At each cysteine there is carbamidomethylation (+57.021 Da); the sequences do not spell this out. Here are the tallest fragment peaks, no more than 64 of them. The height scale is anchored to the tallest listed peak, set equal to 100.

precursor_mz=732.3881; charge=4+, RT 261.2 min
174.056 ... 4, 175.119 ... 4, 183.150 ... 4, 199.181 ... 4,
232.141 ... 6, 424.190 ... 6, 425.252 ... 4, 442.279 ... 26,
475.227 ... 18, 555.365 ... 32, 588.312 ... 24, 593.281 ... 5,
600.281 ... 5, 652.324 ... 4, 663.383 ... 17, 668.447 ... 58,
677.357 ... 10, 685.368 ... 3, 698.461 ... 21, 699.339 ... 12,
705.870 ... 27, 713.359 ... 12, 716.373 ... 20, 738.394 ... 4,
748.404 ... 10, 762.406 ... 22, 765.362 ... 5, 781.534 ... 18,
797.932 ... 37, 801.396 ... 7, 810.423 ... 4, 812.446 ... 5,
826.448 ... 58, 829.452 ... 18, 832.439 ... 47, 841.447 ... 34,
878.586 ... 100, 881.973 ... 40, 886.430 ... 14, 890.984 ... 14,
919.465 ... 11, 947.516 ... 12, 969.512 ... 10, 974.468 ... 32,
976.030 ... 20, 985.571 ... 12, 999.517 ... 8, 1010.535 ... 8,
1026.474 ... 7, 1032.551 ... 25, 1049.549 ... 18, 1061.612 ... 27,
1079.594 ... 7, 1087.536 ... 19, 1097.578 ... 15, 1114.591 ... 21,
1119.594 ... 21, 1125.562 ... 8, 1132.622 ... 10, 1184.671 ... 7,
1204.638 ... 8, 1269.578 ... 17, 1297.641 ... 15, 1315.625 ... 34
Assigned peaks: {"y1": 175.119, "y2": 232.141, "y5": 475.227, "y6": 588.312, "y7": 716.373, "y8": 829.452, "b5": 593.281, "b8": 919.465, "b9": 1032.551, "b10": 1119.594, "b12^2": 677.357, "b13^2": 705.870, "b14^2": 762.406, "b15^2": 797.932, "b16^2": 841.447, "b17^2": 890.984, "b18^2": 947.516, "b19^2": 976.030, "b20^2": 1049.549, "y7-17": 699.339, "y10-64": 969.512, "b16-18^2": 832.439, "b17-18^2": 881.973, "b21-17^2": 1097.578}
Proposed peptide: SRPHDNIVISPHGIASVLGM(+15.99)LQLGADGR
Conf.: secure
Modifications: oxidation on M20 | Cleavages seen: 18 of 27 | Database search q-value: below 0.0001 | Taxon: Homo sapiens | Neutral mass: 2925.523 Da | Residues the ladder does not order: S1-D5, N6-V8, P11-H12, G24-D26

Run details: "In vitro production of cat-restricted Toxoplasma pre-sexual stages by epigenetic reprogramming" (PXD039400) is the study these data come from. The study's record names Homo sapiens and Toxoplasma gondii RH. Conditions of this sample: strain: RH AP2XII-1 mAID / AP2XI-2 mAID; material: infected human foreskin fibroblast cells; genotype: AP2XII-1 and AP2XI-2 conditional double knockdown (auxin-inducible degron); treatment: indole-3-acetic acid (AP2 depletion); time: 48 h; medium: DMEM with 10% fetal bovine serum. Digestion enzyme: trypsin. Spectra were acquired on Q Exactive HF.